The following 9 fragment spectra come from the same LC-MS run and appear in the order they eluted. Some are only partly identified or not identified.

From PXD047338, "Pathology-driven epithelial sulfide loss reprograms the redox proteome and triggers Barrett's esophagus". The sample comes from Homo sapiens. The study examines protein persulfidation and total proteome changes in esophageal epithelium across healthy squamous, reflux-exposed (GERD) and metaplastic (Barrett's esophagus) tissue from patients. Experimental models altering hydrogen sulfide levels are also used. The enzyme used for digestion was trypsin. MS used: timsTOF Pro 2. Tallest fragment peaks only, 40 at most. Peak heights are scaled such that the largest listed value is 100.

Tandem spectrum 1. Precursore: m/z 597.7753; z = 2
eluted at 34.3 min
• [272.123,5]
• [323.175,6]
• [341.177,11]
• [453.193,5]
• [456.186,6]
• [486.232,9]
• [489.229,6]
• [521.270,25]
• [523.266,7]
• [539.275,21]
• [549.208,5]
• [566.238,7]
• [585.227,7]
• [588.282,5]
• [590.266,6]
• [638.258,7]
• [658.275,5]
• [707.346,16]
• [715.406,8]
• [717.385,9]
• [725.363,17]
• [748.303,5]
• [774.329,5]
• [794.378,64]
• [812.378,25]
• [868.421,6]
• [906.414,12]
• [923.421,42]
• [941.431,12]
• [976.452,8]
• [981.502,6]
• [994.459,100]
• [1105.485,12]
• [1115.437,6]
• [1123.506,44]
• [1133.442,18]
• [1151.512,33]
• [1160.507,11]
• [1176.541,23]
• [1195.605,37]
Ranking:
* AEAESWYQT[-18.0106]K (more likely than not)
* AEAES[-18.0106]WYQTK (less likely)
Assigned peaks under the best match:
994.459 → y8
794.378 → y6
1123.506 → y9
923.421 → y7
521.270 → y4
707.346 → y5
1105.485 → y9-H2O
341.177 → y3-NH3
976.452 → y8-H2O
272.123 → b3

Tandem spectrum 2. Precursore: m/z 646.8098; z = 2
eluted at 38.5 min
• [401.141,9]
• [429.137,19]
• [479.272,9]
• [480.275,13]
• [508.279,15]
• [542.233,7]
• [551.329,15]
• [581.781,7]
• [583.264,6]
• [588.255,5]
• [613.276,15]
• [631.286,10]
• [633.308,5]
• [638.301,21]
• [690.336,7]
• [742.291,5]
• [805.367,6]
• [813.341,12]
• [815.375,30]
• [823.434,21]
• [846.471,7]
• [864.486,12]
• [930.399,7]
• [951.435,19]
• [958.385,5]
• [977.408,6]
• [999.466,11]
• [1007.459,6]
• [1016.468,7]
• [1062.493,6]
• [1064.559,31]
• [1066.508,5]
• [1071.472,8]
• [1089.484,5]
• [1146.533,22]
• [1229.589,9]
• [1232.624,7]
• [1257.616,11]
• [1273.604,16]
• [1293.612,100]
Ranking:
* M[+15.9949]KEIAEAYLGK with an aluminium ion in place of three protons (+23.958 Da); the site is not settled (highly likely)
Assigned peaks:
638.301 → precursor-NH3 2+
429.137 → b3
551.329 → y5
480.275 → y4
813.341 → b7
864.486 → y8
999.466 → y9-H2O
401.141 → a3
1071.472 → b9-H2O
846.471 → y8-H2O
542.233 → b4
958.385 → b8-H2O
742.291 → b6
1089.484 → b9

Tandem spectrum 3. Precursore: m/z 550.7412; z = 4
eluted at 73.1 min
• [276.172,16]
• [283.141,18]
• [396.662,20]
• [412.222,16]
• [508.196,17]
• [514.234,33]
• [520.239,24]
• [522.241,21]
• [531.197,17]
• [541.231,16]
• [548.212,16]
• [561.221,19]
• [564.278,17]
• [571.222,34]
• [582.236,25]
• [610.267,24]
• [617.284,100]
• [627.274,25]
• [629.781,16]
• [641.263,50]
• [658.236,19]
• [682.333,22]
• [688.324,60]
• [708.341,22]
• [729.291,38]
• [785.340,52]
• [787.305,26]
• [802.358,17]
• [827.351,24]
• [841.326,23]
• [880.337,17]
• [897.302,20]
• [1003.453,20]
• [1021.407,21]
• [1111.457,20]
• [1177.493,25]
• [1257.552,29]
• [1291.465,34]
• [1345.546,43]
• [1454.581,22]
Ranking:
* FYQTSVESTDFANAPEESR, carrying a sodium ion in place of a proton (+21.982 Da) at an undetermined site (about even)
Assigned peaks:
617.284 → y5
688.324 → y6
785.340 → y7-NH3
1345.546 → y12
729.291 → y13-NH3 2+
627.274 → b5
520.239 → y4
708.341 → b6-H2O
522.241 → b4-H2O
1003.453 → y9-NH3
283.141 → a2
802.358 → y7
629.781 → y11 2+

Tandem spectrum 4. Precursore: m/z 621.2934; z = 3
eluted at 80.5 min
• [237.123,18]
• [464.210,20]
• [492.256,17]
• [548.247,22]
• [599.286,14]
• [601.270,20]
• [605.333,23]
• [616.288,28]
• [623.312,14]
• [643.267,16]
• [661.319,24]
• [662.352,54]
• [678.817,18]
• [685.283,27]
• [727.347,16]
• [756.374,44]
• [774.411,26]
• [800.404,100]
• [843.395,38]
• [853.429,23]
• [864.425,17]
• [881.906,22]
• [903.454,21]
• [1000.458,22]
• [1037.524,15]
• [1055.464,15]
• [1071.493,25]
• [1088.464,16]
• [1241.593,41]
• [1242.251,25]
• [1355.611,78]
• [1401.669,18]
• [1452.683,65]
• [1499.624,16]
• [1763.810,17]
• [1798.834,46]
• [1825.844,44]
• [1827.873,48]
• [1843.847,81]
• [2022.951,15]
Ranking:
* RFDEILEASDGIM[+15.9949]VAR with an aluminium ion in place of three protons (+23.958 Da) (unlocalised) (about even)
Assigned peaks:
662.352 → y6
774.411 → b6
661.319 → b5
605.333 → y5
548.247 → b4
903.454 → b7
601.270 → y11 2+
492.256 → y4
1088.464 → y10
1499.624 → b13-H2O

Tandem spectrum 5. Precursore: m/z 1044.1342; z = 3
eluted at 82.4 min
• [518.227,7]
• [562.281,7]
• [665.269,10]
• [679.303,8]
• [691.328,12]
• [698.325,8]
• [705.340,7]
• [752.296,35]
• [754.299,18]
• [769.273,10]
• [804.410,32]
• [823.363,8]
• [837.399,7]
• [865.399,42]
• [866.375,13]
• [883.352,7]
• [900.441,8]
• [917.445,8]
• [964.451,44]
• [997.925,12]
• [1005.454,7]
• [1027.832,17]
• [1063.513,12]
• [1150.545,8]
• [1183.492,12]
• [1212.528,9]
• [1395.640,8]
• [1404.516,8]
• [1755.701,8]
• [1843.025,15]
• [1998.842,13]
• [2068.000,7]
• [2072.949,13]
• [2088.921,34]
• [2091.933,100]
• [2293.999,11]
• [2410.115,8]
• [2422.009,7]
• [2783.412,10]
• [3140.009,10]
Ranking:
* TLYEMELSQMQSHASDT[+27.9949]SVVLSM[+15.9949]DNNR (less likely)
* [+27.9949]-TLYEMELSQMQSHASDTSVVLSM[+15.9949]DNNR (less likely)
* T[+27.9949]LYEMELSQMQSHASDTSVVLSM[+15.9949]DNNR (less likely)
* TLYEMELSQMQSHAS[+27.9949]DTSVVLSM[+15.9949]DNNR (less likely)
Assigned peaks under the best match:
964.451 → y8
865.399 → y7
752.296 → y6
1063.513 → y9
665.269 → y5
1150.545 → y10
518.227 → y4

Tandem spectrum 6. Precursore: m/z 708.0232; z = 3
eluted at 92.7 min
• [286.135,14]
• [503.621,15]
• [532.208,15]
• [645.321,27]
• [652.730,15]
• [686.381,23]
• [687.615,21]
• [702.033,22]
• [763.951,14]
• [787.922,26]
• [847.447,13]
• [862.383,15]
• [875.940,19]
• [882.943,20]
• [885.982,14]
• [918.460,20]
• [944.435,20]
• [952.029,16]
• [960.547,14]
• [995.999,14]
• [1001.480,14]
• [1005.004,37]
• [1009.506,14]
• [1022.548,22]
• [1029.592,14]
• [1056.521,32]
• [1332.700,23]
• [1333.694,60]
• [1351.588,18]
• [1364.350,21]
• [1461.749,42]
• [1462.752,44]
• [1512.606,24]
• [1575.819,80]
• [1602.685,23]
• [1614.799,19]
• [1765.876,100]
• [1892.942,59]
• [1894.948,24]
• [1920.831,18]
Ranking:
* LDGARLEGDM[+15.9949]SLADKDVTAK selected as M+1 (about even)
Assigned peaks:
1892.942 → y18
918.460 → y17 2+
882.943 → y16 2+
286.135 → b3
960.547 → y9
847.447 → y8

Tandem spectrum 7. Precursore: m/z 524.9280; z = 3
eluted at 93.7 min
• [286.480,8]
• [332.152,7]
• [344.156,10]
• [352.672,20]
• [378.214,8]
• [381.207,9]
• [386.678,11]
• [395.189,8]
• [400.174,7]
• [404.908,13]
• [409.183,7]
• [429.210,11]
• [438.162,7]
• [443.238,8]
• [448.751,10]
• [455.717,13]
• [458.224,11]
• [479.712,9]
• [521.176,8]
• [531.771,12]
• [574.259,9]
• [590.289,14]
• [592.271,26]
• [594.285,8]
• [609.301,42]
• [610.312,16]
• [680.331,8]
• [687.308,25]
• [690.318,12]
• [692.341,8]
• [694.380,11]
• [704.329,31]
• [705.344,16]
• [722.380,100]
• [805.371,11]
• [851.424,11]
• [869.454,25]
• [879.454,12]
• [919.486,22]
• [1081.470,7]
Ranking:
* FKEANNFLW[+31.9898]PFK (about even)
Assigned peaks:
722.380 → y5
609.301 → y4
704.329 → b6
592.271 → y4-NH3
869.454 → y6
687.308 → b6-NH3
352.672 → b6 2+
705.344 → y5-NH3
590.289 → b5
429.210 → int. LW[+31.9898]P
344.156 → b6-NH3 2+

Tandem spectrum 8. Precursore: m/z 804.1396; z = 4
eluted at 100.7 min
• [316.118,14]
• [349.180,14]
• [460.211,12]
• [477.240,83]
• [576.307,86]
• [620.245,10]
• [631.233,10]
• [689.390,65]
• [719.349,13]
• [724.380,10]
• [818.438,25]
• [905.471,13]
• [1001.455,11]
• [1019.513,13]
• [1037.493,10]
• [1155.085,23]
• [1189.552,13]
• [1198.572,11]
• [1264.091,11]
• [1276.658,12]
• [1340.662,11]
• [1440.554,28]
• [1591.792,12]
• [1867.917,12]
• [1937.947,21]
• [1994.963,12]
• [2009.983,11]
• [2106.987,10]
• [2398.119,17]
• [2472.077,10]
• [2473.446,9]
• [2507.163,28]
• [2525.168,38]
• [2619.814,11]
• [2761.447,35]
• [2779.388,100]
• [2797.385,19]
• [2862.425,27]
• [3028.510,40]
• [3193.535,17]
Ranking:
* DAETW[+15.9949]FLSKTEELNKEVASNSELVQSSR (less likely)
Assigned peaks:
2779.388 → y24-H2O
576.307 → y5
477.240 → y4
689.390 → y6
2525.168 → b22
2507.163 → b22-H2O
818.438 → y7
1937.947 → b16
2797.385 → y24
349.180 → y3
316.118 → b3
1189.552 → b21-H2O 2+
1019.513 → y9
905.471 → y8
460.211 → y4-NH3
1276.658 → y12
1198.572 → b21 2+

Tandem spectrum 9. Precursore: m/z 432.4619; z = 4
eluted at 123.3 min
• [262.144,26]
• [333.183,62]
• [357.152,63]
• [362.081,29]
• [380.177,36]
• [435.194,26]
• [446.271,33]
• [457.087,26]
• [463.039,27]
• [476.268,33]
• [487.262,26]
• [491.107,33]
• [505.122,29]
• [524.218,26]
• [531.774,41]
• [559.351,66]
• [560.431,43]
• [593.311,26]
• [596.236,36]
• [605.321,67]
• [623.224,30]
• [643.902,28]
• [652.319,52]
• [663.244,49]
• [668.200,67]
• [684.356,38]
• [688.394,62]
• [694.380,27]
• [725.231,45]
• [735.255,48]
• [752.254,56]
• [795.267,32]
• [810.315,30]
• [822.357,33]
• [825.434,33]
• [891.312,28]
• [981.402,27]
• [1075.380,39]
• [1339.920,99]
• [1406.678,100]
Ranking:
* GLGTDEDTLIEILASR plus an aluminium ion in place of three protons (+23.958 Da), site not determined (about even)
Assigned peaks:
559.351 → y5
688.394 → y6
333.183 → y3
446.271 → y4
795.267 → b8-H2O